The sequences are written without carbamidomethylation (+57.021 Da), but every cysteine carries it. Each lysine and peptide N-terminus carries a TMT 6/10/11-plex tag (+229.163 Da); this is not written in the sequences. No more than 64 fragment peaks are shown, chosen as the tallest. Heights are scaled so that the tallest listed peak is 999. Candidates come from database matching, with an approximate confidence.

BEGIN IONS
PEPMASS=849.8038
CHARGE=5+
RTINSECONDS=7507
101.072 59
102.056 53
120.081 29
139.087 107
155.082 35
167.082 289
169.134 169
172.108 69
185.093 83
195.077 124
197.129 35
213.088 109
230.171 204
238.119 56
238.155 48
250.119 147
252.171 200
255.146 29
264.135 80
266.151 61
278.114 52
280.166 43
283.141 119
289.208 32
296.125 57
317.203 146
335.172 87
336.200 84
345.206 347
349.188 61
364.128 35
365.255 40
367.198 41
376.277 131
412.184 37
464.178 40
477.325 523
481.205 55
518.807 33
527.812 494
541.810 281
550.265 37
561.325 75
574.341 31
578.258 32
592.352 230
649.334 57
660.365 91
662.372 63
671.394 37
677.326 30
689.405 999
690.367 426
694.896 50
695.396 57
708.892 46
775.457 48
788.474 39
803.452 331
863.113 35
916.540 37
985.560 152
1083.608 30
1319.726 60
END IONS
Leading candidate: SPFEIIS(ph)PPAS(ph)PPEM(ox)TGQRVPSAPGQES(ph)PVPDTK
Match probability: 55%
Not ruled out: SPFEIIS(ph)PPASPPEM(ox)TGQRVPS(ph)APGQES(ph)PVPDTK, probability 10%; SPFEIIS(ph)PPAS(ph)PPEM(ox)TGQRVPS(ph)APGQESPVPDTK, probability 10%; SPFEIIS(ph)PPASPPEM(ox)T(ph)GQRVPSAPGQES(ph)PVPDTK, probability 5%
Protein: Microtubule-associated protein 1A (Map1a, Q9QYR6)
Protein positions: 1762-1795
Measured neutral mass: 4243.983 Da
Annotation for the first candidate:
101.072 → immonium Q
102.056 → immonium E
120.081 → immonium F
155.082 → internal PG
167.082 → internal PS-H2O
169.134 → internal VP-CO
185.093 → internal PS
197.129 → internal VP
213.088 → internal PD
230.171 → whole tag
266.151 → internal PPA
283.141 → internal PGQ
289.208 → a1
317.203 → b1
336.200 → y4-H2O(2+)
345.206 → y4(2+)
364.128 → internal S(ph)PV
376.277 → y1
412.184 → internal PGQE
477.325 → y2
561.325 → b3
574.341 → y3-H2O
592.352 → y3
662.372 → a4
671.394 → y4-H2O
689.405 → y4
690.367 → b4
775.457 → a5
788.474 → y5
803.452 → b5
916.540 → b6
985.560 → b7-H3PO4

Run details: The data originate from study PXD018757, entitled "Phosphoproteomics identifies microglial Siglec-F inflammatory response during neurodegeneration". Sample source (organism): Mus musculus. The sample: method: TMT labelled, phosphopeptide enrichment, LC-MS/MS. Proteolysis: trypsin. Fragmentation mode: HCD.